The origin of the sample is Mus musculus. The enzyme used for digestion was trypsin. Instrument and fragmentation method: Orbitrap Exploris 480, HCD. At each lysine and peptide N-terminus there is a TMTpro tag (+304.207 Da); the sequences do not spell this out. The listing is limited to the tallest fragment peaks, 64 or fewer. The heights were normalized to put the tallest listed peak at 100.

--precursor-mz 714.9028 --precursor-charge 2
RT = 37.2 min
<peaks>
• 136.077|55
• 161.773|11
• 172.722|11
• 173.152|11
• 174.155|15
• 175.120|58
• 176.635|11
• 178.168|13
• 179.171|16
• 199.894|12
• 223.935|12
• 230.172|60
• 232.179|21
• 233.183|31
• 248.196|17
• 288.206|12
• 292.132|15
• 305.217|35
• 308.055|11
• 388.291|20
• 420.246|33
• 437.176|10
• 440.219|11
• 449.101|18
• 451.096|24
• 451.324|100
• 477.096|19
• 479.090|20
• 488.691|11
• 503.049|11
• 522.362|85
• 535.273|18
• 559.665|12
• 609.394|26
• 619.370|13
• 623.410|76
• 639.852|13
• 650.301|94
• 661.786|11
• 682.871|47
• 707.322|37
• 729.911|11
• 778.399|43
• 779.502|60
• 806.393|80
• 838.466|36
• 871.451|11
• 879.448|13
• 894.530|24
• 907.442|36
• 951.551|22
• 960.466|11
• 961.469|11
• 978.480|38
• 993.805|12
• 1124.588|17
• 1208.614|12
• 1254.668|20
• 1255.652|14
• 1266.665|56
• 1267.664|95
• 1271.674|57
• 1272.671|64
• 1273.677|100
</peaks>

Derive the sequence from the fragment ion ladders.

The uncharged mass of the precursor at m/z 714.9028 (2+) is 1427.791 Da.

y ladder, read from the C-terminal end, beginning with water plus a proton (19.018):
y1 451.324: +432.306 = K(+304.21)
y2 522.362: +71.038 = A
y3 623.410: +101.048 = T
y 779.502: +156.092 = a gap (could be R, or G + V, in either order)
y 894.530: +115.028 = D
The last y ion falls 534.27 short of MH+, which corresponds to perhaps D + D, after taking off the terminal +304.21

The b ions, taken from the N-terminus, build up from a proton (1.007):
b1 420.246: +419.239 = D with the terminal +304.21
b2 535.273: +115.027 = D
b3 650.301: +115.028 = D
b4 707.322: +57.021 = G
b5 806.393: +99.071 = V
b6 907.442: +101.049 = T
b7 978.480: +71.038 = A
From the final b ion to the whole peptide (MH+ minus water): 432.31 = K(+304.21)

The match is DDDGVTAK (calculated mass 1427.775 Da).

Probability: 99%
Identified fragments:
305.217: cleaved tag
420.246: b1
451.324: y1
522.362: y2
535.273: b2
623.410: y3
650.301: b3
707.322: b4
778.399: a5
779.502: y5
806.393: b5
879.448: a6
894.530: y6
907.442: b6
960.466: b7-18
961.469: b7-18 iso1
978.480: b7